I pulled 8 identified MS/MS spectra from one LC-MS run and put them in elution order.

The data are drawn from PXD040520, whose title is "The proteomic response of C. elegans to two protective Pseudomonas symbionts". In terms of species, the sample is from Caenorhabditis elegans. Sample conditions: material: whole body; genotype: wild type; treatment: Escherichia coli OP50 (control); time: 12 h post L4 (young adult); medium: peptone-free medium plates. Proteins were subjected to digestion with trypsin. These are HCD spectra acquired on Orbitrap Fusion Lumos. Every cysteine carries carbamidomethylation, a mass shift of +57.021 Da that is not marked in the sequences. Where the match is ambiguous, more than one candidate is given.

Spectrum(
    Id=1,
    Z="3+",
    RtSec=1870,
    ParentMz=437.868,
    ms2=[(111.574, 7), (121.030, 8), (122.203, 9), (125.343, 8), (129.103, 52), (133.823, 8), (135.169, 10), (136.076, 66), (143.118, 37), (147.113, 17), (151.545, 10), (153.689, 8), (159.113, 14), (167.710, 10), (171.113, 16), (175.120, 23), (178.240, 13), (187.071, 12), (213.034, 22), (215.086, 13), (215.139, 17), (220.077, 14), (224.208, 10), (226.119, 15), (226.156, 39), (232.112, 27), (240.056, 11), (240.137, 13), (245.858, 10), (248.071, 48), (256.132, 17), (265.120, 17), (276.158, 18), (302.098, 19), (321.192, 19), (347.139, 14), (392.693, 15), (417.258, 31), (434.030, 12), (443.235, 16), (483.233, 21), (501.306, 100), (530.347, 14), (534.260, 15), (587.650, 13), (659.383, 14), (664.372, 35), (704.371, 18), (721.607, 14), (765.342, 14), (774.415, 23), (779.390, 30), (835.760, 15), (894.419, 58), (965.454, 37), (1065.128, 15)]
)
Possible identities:
1. SCVADDYPKEK (confidence 0.99)
Precursor neutral mass: 1310.582 Da
Marked peaks: y1+ 147.113 | y2+ 276.158 | y4+ 501.306 | y5+ 664.372 | y6+ 779.390 | y7+ 894.419 | y8+ 965.454 | y8++ 483.233 | b2+ 248.071 | b3+ 347.139 | y1-H2O+ 129.103 | a2+ 220.077 | int. ADD 302.098 | Y immonium 136.076

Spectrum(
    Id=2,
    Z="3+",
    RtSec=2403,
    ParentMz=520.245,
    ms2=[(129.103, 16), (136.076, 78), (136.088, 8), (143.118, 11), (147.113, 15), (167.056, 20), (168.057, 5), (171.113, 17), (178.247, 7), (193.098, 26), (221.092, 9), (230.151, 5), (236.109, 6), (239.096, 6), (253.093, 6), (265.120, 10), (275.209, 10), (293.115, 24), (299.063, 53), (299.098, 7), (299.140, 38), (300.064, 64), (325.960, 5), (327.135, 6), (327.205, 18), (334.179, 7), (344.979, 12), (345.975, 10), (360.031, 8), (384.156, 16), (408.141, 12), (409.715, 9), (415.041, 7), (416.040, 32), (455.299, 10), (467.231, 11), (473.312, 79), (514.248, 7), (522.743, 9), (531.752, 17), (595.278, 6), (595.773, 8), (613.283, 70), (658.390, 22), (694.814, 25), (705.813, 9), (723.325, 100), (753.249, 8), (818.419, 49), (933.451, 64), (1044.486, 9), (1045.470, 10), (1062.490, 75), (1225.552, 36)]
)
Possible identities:
1. IGYYEDCGQPTKK (confidence 0.99)
Precursor neutral mass: 1557.713 Da
Marked peaks: y1+ 147.113 | y2+ 275.209 | y4+ 473.312 | y6+ 658.390 | y7+ 818.419 | y7++ 409.715 | y8+ 933.451 | y8++ 467.231 | y9+ 1062.490 | y9++ 531.752 | y10+ 1225.552 | y10++ 613.283 | y11++ 694.814 | y12++ 723.325 | b2+ 171.113 | b3+ 334.179 | y1-H2O+ 129.103 | y4-H2O+ 455.299 | y9-H2O+ 1044.486 | y9-NH3+ 1045.470 | y9-H2O++ 522.743 | a2+ 143.118 | prec-H2O+++ 514.248 | int. GY-CO 193.098 | int. GY 221.092 | int. TK 230.151 | int. YE-CO 265.120 | int. YE 293.115 | int. YY-CO 299.140 | int. YY 327.135 | int. PTK 327.205 | int. GYY 384.156 | int. YED 408.141 | Y immonium 136.076

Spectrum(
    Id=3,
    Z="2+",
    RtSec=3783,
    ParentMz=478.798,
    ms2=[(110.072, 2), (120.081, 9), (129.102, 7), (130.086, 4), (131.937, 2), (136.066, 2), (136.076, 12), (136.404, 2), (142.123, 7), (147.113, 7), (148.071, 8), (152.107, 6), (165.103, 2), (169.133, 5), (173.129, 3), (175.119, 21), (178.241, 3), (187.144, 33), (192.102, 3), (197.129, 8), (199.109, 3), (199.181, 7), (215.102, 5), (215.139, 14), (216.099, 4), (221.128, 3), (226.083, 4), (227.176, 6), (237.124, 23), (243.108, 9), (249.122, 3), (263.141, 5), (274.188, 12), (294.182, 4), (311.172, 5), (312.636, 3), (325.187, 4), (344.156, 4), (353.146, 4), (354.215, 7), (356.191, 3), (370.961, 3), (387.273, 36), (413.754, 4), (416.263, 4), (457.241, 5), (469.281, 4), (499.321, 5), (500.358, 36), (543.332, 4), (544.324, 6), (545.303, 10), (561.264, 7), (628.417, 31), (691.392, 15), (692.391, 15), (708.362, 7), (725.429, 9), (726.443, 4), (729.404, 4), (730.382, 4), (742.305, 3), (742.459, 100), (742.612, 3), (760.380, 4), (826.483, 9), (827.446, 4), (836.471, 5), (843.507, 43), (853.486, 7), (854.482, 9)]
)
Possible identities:
1. LTNQILVR (confidence 0.99)
Precursor neutral mass: 955.581 Da
Marked peaks: y1+ 175.119 | y2+ 274.188 | y3+ 387.273 | y4+ 500.358 | y5+ 628.417 | y6+ 742.459 | y7+ 843.507 | b2+ 215.139 | b4+ 457.241 | y6-NH3+ 725.429 | y7-NH3+ 826.483 | b2-H2O+ 197.129 | b3-H2O+ 311.172 | a2+ 187.144 | int. IL-CO 199.181 | int. TN 216.099 | int. IL 227.176 | int. NQ 243.108 | int. TNQ 344.156 | int. NQI 356.191 | int. NQIL 469.281

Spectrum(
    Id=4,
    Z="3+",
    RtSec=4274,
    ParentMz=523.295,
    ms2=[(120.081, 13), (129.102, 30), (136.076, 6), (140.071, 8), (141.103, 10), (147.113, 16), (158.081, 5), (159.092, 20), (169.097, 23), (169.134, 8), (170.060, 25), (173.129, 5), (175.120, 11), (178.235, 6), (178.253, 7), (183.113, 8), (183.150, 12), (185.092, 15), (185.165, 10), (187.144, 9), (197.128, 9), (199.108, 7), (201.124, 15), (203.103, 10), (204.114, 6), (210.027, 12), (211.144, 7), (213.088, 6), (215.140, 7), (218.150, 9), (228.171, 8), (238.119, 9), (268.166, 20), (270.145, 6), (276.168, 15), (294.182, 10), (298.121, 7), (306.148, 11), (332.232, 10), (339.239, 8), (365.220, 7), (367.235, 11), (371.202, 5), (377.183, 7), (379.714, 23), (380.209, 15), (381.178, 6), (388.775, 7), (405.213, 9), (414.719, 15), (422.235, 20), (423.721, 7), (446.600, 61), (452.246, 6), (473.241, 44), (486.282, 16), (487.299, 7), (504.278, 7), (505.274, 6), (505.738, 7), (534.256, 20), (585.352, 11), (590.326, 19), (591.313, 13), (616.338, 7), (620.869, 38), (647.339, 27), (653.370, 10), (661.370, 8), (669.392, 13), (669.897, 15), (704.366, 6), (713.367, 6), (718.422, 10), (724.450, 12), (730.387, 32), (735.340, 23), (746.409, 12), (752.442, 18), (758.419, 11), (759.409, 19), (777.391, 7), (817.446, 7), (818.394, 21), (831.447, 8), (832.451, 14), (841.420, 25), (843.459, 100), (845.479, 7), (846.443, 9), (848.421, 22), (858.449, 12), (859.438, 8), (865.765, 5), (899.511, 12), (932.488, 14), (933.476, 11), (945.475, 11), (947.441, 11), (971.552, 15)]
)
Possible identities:
1. ETPAVVKPVIEETR (confidence 0.99)
Precursor neutral mass: 1566.863 Da
Marked peaks: y1+ 175.120 | y2+ 276.168 | y3+ 405.213 | y4+ 534.256 | y5+ 647.339 | y6+ 746.409 | y7+ 843.459 | y7++ 422.235 | y8+ 971.552 | y8++ 486.282 | y10++ 585.352 | y11++ 620.869 | y12++ 669.392 | y12+++ 446.600 | b2-H2O+ 213.088 | b4-H2O+ 381.178 | a2+ 203.103 | int. PAV 268.166 | int. TPA 270.145 | int. PAVV 367.235 | y12++ M+1 669.897

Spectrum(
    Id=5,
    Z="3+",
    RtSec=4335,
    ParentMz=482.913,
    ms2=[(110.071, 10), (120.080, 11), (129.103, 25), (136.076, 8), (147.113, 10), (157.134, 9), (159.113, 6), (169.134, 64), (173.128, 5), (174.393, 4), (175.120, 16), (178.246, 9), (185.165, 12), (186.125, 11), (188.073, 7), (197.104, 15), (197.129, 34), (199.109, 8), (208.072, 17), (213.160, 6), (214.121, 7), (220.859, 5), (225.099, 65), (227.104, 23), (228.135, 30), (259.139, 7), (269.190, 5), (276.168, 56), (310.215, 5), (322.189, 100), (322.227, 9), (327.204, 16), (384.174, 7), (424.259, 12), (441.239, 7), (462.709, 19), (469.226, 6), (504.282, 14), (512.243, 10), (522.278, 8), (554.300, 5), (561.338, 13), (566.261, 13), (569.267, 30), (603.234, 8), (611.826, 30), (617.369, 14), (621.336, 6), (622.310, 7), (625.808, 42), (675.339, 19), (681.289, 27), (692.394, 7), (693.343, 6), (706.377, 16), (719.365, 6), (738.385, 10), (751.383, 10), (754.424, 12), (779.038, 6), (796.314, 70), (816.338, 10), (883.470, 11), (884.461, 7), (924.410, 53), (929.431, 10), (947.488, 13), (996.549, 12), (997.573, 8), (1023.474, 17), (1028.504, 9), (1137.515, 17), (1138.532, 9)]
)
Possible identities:
1. PVINVKDDEDFR (confidence 0.99)
Precursor neutral mass: 1445.717 Da
Marked peaks: y1+ 175.120 | y2+ 322.189 | y4+ 566.261 | y5+ 681.289 | y6+ 796.314 | y7+ 924.410 | y7++ 462.709 | y8+ 1023.474 | y8++ 512.243 | y9+ 1137.515 | y9++ 569.267 | y10++ 625.808 | y11++ 675.339 | b2+ 197.129 | b3+ 310.215 | b4+ 424.259 | b8++ 441.239 | a2+ 169.134 | int. VI-CO 185.165 | int. NV-CO 186.125 | int. VI 213.160 | int. NV 214.121 | int. IN 228.135 | int. VIN 327.204 | F immonium 120.080

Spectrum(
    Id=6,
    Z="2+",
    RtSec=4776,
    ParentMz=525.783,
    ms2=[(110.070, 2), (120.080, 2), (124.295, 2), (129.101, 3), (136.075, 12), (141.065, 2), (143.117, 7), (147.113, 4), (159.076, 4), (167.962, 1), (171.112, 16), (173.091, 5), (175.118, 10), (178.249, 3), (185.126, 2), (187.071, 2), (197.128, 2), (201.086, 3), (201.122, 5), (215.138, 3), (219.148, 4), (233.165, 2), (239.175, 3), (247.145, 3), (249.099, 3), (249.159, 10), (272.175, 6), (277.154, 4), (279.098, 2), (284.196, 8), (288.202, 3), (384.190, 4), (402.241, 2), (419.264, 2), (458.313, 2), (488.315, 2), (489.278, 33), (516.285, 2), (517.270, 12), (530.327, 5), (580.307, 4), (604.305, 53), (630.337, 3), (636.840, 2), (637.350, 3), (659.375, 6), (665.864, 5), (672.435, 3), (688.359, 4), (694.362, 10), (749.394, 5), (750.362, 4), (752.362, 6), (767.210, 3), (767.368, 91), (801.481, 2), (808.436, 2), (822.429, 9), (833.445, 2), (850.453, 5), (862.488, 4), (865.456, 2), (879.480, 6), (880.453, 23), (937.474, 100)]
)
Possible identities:
1. IGLYDSNIR (confidence 0.99)
Precursor neutral mass: 1049.551 Da
Marked peaks: y1+ 175.118 | y2+ 288.202 | y3+ 402.241 | y4+ 489.278 | y5+ 604.305 | y6+ 767.368 | y6++ 384.190 | y7+ 880.453 | y8+ 937.474 | b2+ 171.112 | b3+ 284.196 | a2+ 143.117 | prec-NH3++ 517.270 | int. LY-CO 249.159 | int. LY 277.154 | int. YD 279.098 | Y immonium 136.075

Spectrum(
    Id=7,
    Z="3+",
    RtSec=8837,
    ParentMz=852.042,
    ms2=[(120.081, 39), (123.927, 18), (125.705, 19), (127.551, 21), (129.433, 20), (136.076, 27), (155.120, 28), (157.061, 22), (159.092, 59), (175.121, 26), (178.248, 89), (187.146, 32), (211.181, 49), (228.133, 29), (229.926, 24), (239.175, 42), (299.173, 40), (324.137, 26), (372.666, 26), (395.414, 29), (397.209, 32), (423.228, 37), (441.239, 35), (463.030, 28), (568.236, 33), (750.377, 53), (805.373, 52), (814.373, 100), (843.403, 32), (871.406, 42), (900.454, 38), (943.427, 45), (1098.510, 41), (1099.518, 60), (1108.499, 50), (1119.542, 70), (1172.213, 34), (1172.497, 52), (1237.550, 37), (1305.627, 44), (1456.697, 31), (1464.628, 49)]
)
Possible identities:
1. LTQEAFDIMGFEDNETM[Oxidation]DLYR (confidence 0.90)
Precursor neutral mass: 2553.104 Da
Marked peaks: y1+ 175.121 | y6+ 814.373 | y7+ 943.427 | y9+ 1172.497 | b7+ 805.373 | y9-CH4SO+ 1108.499 | y10-CH4SO+ 1237.550 | b8-H2O+ 900.454 | a2+ 187.146 | F immonium 120.081 | Y immonium 136.076

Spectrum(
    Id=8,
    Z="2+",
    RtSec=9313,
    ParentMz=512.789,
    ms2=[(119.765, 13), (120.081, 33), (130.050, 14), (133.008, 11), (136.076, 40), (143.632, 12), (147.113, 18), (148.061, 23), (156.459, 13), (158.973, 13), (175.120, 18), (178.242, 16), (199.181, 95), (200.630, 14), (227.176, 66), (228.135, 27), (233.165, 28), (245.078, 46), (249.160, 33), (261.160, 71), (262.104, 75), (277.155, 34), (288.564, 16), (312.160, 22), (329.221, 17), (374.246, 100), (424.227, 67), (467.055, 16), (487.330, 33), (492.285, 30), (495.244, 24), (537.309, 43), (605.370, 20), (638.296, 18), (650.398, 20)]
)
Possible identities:
1. LIFLYLNE (confidence 0.99)
Precursor neutral mass: 1023.563 Da
Marked peaks: y1+ 148.061 | y2+ 262.104 | b2+ 227.176 | b3+ 374.246 | b4+ 487.330 | b5+ 650.398 | y1-H2O+ 130.050 | y2-NH3+ 245.078 | a2+ 199.181 | int. LN 228.135 | int. IF-CO 233.165 | int. LY-CO 249.160 | int. IF 261.160 | int. LY 277.155 | int. FLY 424.227 | int. IFLY 537.309 | F immonium 120.081 | Y immonium 136.076